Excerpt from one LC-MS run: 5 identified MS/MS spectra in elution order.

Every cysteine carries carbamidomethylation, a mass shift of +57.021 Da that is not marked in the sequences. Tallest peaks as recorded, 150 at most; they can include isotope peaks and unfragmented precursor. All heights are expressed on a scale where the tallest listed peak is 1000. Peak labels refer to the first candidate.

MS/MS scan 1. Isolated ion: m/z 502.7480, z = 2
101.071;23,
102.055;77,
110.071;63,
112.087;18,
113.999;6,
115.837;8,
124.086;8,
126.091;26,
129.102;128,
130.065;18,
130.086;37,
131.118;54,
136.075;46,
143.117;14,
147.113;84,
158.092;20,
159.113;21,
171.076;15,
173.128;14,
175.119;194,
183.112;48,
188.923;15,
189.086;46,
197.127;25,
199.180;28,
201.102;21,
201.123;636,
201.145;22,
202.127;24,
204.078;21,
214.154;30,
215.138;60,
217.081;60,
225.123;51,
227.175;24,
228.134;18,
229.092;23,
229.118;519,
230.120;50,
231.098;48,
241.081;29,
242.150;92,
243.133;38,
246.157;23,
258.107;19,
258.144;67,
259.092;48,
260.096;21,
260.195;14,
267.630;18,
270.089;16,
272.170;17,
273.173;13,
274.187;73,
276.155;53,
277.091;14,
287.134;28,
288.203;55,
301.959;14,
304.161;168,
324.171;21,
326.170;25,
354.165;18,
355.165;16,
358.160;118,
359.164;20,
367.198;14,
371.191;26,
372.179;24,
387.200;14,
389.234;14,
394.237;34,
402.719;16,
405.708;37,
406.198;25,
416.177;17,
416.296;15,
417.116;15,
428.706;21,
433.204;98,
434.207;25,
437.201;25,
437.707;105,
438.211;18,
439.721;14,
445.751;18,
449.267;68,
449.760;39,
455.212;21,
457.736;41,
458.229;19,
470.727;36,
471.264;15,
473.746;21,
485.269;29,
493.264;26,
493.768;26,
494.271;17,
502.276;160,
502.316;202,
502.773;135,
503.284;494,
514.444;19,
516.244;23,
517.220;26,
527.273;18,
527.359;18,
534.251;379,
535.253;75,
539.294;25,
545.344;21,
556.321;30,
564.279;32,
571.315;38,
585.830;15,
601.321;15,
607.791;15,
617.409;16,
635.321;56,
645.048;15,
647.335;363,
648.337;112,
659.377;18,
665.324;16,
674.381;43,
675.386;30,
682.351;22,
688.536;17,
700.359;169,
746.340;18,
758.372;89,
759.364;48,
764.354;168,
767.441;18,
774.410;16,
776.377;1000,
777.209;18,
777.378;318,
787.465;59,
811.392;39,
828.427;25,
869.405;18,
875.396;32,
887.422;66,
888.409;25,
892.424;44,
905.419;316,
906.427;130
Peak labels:
| m/z | ion |
|---|---|
| 175.119 | y1 |
| 304.161 | y2 |
| 433.204 | y3 |
| 534.251 | y4 |
| 267.630 | y4(2+) |
| 647.335 | y5 |
| 324.171 | y5(2+) |
| 776.377 | y6 |
| 905.419 | y7 |
| 229.118 | b2 |
| 358.160 | b3 |
| 158.092 | y1-NH3 |
| 287.134 | y2-NH3 |
| 416.177 | y3-NH3 |
| 516.244 | y4-H2O |
| 517.220 | y4-NH3 |
| 758.372 | y6-H2O |
| 201.123 | a2 |
| 197.127 | int LT-H2O |
| 215.138 | int LT |
| 225.123 | int EL-H2O |
| 231.098 | int TE |
| 241.081 | int EE-H2O |
| 243.133 | int EL |
| 259.092 | int EE |
| 102.055 | immonium E |
| 112.087 | immonium R-NH3 |
| 202.127 | a2 iso1 |
| 230.120 | b2 iso1 |
| 260.096 | int EE iso1 |
| 359.164 | b3 iso1 |
| 434.207 | y3 iso1 |
| 535.253 | y4 iso1 |
| 648.337 | y5 iso1 |
| 777.378 | y6 iso1 |
| 906.427 | y7 iso1 |
Likeliest peptide: VEELTEER (high)

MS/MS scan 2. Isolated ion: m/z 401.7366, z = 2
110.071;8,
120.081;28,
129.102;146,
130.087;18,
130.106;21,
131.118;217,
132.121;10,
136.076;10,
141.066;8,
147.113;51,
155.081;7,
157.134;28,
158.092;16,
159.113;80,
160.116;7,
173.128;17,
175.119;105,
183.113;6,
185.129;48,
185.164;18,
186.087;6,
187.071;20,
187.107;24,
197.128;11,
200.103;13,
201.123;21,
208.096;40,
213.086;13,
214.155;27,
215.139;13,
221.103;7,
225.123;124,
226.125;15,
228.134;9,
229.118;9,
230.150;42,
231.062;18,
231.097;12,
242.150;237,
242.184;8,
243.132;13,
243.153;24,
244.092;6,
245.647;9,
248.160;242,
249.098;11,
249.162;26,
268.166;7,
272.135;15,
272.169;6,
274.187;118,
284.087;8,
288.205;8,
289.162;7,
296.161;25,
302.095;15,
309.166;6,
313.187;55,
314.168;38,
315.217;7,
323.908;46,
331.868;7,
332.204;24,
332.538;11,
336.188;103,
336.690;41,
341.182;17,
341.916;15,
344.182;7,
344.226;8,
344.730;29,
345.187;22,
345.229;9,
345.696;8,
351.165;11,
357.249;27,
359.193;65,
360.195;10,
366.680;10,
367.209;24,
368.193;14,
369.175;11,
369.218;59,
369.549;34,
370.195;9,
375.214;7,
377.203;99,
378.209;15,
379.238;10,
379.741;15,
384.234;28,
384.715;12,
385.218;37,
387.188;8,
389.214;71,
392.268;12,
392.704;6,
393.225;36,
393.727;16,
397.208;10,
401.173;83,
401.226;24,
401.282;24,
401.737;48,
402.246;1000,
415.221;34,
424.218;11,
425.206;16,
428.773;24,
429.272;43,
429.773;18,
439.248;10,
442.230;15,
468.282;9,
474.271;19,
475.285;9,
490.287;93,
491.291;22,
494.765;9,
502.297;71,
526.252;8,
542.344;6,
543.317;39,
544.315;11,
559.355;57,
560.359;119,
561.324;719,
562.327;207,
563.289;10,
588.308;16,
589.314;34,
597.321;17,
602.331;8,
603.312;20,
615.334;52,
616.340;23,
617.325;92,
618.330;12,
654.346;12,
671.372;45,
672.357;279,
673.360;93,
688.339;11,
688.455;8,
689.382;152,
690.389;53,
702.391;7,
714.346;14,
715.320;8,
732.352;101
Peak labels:
| m/z | ion |
|---|---|
| 147.113 | y1 |
| 248.160 | y2 |
| 377.203 | y3 |
| 490.287 | y4 |
| 245.647 | y4(2+) |
| 561.324 | y5 |
| 689.382 | y6 |
| 242.150 | b2 |
| 313.187 | b3 |
| 129.102 | y1-H2O |
| 130.087 | y1-NH3 |
| 230.150 | y2-H2O |
| 359.193 | y3-H2O |
| 543.317 | y5-H2O |
| 671.372 | y6-H2O |
| 672.357 | y6-NH3 |
| 336.188 | y6-H2O(2+) |
| 225.123 | b2-NH3 |
| 296.161 | b3-NH3 |
| 214.155 | a2 |
| 393.225 | p-NH3(2+) |
| 401.737 | p(2+) |
| 157.134 | int AL-CO |
| 185.129 | int AL |
| 200.103 | int QA |
| 213.086 | int ET-H2O |
| 215.139 | int LE-CO |
| 231.097 | int ET |
| 243.132 | int LE |
| 314.168 | int ALE |
| 344.182 | int LET |
| 415.221 | int ALET |
| 442.230 | int QALE |
| 130.106 | y1-H2O iso1 |
| 226.125 | b2-NH3 iso1 |
| 243.153 | b2 iso1 |
| 249.162 | y2 iso1 |
| 336.690 | y6-H2O(2+) iso1 |
| 360.195 | y3-H2O iso1 |
| 378.209 | y3 iso1 |
| 393.727 | p-NH3(2+) iso1 |
| 491.291 | y4 iso1 |
| 562.327 | y5 iso1 |
| 673.360 | y6-NH3 iso1 |
| 690.389 | y6 iso1 |
Likeliest peptide: LQALETK (high)

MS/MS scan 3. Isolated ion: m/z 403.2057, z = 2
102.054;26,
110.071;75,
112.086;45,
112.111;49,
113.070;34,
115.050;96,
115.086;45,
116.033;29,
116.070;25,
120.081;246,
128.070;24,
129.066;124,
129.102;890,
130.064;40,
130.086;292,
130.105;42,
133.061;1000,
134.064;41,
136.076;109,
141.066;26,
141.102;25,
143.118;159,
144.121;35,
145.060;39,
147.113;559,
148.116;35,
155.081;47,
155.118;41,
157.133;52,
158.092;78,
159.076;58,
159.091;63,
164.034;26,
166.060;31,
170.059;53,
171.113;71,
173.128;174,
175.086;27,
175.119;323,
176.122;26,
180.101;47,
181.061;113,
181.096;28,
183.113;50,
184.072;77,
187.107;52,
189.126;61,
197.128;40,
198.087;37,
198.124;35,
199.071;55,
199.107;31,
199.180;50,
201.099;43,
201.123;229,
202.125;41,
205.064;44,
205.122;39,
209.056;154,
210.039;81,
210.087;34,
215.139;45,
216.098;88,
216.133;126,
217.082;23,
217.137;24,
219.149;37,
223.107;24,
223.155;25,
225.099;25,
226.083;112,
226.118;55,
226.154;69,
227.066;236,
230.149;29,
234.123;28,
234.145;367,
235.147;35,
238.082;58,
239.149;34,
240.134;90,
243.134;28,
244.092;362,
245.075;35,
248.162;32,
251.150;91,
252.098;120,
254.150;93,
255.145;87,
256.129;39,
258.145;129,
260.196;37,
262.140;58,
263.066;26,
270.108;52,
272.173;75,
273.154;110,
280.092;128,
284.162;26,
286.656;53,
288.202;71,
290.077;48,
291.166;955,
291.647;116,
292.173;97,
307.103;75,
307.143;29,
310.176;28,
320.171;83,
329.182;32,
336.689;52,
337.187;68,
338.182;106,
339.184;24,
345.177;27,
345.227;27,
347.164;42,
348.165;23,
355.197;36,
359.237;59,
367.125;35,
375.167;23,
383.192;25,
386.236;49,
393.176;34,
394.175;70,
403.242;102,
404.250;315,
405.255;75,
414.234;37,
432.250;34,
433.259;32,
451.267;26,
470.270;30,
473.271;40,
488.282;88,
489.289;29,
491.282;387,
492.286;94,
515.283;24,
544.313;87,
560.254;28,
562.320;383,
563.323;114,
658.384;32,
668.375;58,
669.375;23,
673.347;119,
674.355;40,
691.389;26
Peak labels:
| m/z | ion |
|---|---|
| 147.113 | y1 |
| 234.145 | y2 |
| 291.166 | y3 |
| 491.282 | y5 |
| 562.320 | y6 |
| 244.092 | b2 |
| 129.102 | y1-H2O |
| 130.086 | y1-NH3 |
| 216.133 | y2-H2O |
| 273.154 | y3-H2O |
| 386.236 | y4-H2O |
| 473.271 | y5-H2O |
| 544.313 | y6-H2O |
| 673.347 | y7-NH3 |
| 336.689 | y7-H2O(2+) |
| 226.083 | b2-H2O |
| 227.066 | b2-NH3 |
| 216.098 | a2 |
| 240.134 | int SLG-H2O |
| 258.145 | int SLG |
| 329.182 | int ASLG |
| 345.177 | int SLGS |
| 130.105 | y1-H2O iso1 |
| 148.116 | y1 iso1 |
| 217.137 | y2-H2O iso1 |
| 235.147 | y2 iso1 |
| 492.286 | y5 iso1 |
| 563.323 | y6 iso1 |
| 674.355 | y7-NH3 iso1 |
Likeliest peptide: DQASLGSK (high)

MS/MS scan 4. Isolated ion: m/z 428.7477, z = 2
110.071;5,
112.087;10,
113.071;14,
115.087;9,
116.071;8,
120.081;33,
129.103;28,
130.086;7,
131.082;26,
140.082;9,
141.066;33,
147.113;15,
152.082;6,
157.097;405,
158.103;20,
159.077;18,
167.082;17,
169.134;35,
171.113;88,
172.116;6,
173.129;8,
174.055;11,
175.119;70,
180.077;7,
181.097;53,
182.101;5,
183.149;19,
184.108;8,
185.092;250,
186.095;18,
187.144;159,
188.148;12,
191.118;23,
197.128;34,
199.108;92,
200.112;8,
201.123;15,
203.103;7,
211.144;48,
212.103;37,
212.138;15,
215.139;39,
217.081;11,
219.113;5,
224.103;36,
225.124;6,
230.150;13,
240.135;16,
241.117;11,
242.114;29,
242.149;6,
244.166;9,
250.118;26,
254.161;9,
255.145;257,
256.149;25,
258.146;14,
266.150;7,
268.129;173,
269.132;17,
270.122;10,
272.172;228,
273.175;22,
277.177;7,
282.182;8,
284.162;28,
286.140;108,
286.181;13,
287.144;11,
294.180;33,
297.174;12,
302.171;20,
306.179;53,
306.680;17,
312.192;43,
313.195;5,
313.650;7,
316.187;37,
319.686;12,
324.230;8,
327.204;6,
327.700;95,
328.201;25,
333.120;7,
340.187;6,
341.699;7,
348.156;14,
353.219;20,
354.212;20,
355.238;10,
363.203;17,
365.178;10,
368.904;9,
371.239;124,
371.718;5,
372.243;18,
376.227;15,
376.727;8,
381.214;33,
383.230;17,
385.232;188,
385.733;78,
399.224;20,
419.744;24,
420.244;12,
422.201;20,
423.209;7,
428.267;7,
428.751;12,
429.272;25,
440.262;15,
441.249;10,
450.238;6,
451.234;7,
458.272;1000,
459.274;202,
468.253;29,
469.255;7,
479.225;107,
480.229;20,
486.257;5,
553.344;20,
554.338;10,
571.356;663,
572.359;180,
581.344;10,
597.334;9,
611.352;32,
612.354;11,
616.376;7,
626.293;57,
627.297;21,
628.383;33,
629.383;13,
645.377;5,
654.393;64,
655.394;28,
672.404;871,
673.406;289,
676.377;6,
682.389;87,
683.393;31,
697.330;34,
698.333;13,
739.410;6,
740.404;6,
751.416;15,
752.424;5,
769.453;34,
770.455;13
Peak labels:
| m/z | ion |
|---|---|
| 175.119 | y1 |
| 272.172 | y2 |
| 371.239 | y3 |
| 458.272 | y4 |
| 571.356 | y5 |
| 286.181 | y5(2+) |
| 672.404 | y6 |
| 769.453 | y7 |
| 385.232 | y7(2+) |
| 185.092 | b2 |
| 286.140 | b3 |
| 399.224 | b4 |
| 486.257 | b5 |
| 254.161 | y2-H2O |
| 255.145 | y2-NH3 |
| 354.212 | y3-NH3 |
| 440.262 | y4-H2O |
| 441.249 | y4-NH3 |
| 553.344 | y5-H2O |
| 277.177 | y5-H2O(2+) |
| 654.393 | y6-H2O |
| 327.700 | y6-H2O(2+) |
| 376.227 | y7-H2O(2+) |
| 167.082 | b2-H2O |
| 268.129 | b3-H2O |
| 381.214 | b4-H2O |
| 157.097 | a2 |
| 258.146 | a3 |
| 419.744 | p-H2O(2+) |
| 428.751 | p(2+) |
| 169.134 | int VP-CO |
| 171.113 | int PT-CO |
| 173.129 | int LS-CO |
| 181.097 | int PT-H2O |
| 187.144 | int TL-CO |
| 197.128 | int VP |
| 199.108 | int PT |
| 201.123 | int LS |
| 215.139 | int TL |
| 266.150 | int SVP-H2O |
| 284.162 | int SVP |
| 294.180 | int PTL-H2O |
| 302.171 | int TLS |
| 312.192 | int PTL |
| 112.087 | immonium R-NH3 |
| 158.103 | a2 iso1 |
| 172.116 | int PT-CO iso1 |
| 182.101 | int PT-H2O iso1 |
| 186.095 | b2 iso1 |
| 188.148 | int TL-CO iso1 |
| 200.112 | int PT iso1 |
| 256.149 | y2-NH3 iso1 |
| 269.132 | b3-H2O iso1 |
| 273.175 | y2 iso1 |
| 287.144 | b3 iso1 |
| 313.195 | int PTL iso1 |
| 328.201 | y6-H2O(2+) iso1 |
| 372.243 | y3 iso1 |
| 376.727 | y7-H2O(2+) iso1 |
| 385.733 | y7(2+) iso1 |
| 420.244 | p-H2O(2+) iso1 |
| 459.274 | y4 iso1 |
| 572.359 | y5 iso1 |
| 655.394 | y6-H2O iso1 |
| 673.406 | y6 iso1 |
| 770.455 | y7 iso1 |
Likeliest peptide: SPTLSVPR (high)

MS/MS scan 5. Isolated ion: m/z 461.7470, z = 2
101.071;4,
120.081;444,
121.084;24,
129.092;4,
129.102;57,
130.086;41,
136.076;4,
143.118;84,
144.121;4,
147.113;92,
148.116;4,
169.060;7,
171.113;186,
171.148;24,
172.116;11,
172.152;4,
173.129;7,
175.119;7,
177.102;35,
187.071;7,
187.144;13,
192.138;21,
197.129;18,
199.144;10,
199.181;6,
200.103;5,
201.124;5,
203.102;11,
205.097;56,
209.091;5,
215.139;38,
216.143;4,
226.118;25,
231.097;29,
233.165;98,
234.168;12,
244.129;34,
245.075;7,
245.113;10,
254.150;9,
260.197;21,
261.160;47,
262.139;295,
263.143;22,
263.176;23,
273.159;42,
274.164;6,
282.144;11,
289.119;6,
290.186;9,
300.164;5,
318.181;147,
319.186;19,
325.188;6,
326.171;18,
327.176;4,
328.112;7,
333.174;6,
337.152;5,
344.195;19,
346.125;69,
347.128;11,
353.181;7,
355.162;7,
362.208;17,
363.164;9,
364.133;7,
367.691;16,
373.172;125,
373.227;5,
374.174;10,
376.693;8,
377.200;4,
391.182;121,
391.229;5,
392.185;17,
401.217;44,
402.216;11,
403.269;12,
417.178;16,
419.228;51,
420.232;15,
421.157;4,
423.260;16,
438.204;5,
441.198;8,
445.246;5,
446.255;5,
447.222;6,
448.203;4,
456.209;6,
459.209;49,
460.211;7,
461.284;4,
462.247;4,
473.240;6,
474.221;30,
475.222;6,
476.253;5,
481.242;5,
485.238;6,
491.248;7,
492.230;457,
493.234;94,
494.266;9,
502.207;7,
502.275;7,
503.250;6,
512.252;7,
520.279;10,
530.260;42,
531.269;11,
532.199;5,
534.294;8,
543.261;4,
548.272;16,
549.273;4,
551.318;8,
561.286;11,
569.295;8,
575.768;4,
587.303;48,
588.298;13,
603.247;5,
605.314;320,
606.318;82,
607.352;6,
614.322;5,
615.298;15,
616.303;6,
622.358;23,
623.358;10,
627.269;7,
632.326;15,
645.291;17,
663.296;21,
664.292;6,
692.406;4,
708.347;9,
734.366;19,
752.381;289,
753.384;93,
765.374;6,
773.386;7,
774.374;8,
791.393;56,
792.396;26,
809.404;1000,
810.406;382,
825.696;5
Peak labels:
| m/z | ion |
|---|---|
| 147.113 | y1 |
| 262.139 | y2 |
| 391.182 | y3 |
| 492.230 | y4 |
| 605.314 | y5 |
| 752.381 | y6 |
| 376.693 | y6(2+) |
| 809.404 | y7 |
| 171.113 | b2 |
| 318.181 | b3 |
| 129.102 | y1-H2O |
| 130.086 | y1-NH3 |
| 244.129 | y2-H2O |
| 245.113 | y2-NH3 |
| 373.172 | y3-H2O |
| 474.221 | y4-H2O |
| 587.303 | y5-H2O |
| 734.366 | y6-H2O |
| 367.691 | y6-H2O(2+) |
| 791.393 | y7-H2O |
| 143.118 | a2 |
| 290.186 | a3 |
| 177.102 | int GF-CO |
| 187.144 | int LT-CO |
| 197.129 | int LT-H2O |
| 203.102 | int TE-CO |
| 205.097 | int GF |
| 215.139 | int LT |
| 231.097 | int TE |
| 233.165 | int FL-CO |
| 245.075 | int ED |
| 261.160 | int FL |
| 328.112 | int TED-H2O |
| 344.195 | int FLT-H2O |
| 346.125 | int TED |
| 362.208 | int FLT |
| 419.228 | int GFLT |
| 459.209 | int LTED |
| 491.248 | int FLTE |
| 120.081 | immonium F |
| 121.084 | immonium F iso1 |
| 144.121 | a2 iso1 |
| 148.116 | y1 iso1 |
| 172.116 | b2 iso1 |
| 216.143 | int LT iso1 |
| 234.168 | int FL-CO iso1 |
| 263.143 | y2 iso1 |
| 319.186 | b3 iso1 |
| 347.128 | int TED iso1 |
| 374.174 | y3-H2O iso1 |
| 392.185 | y3 iso1 |
| 420.232 | int GFLT iso1 |
| 460.211 | int LTED iso1 |
| 475.222 | y4-H2O iso1 |
| 493.234 | y4 iso1 |
| 606.318 | y5 iso1 |
| 753.384 | y6 iso1 |
| 792.396 | y7-H2O iso1 |
| 810.406 | y7 iso1 |
Likeliest peptide: IGFLTEDK (high)

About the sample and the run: The sample: run type: standard. The technique used to fragment the peptides was HCD. Source: synthetic peptides.